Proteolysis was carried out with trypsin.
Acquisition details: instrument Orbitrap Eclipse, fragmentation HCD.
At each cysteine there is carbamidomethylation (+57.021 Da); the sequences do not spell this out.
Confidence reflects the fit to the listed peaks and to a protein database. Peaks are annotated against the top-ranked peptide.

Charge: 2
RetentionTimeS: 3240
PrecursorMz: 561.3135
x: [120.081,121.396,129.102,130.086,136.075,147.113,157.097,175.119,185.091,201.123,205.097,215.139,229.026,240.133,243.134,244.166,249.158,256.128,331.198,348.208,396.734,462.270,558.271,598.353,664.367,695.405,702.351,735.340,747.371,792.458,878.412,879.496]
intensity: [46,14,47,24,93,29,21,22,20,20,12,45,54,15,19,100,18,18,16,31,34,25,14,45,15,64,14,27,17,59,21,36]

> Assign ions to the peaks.
147.113: y1
331.198: y3
598.353: y6
695.405: y7
348.208: y7++
792.458: y8
396.734: y8++
879.496: y9
243.134: b2
129.102: y1-H2O
130.086: y1-NH3
215.139: a2
462.270: PPPGL internal

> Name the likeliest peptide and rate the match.
1) ELSPPPGLPSK	0.98

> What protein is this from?
Kinesin-like protein KIF21A (KIF21A, Q7Z4S6), residues 1210 to 1220.

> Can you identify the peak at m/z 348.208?
The peak at m/z 348.208 comes from y7++, that is, the last 7 residues (PPGLPSK), charge 2+.

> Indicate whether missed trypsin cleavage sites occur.
Zero missed sites.

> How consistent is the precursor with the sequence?
Theoretical m/z = 561.3137, thus error = -0.3 ppm.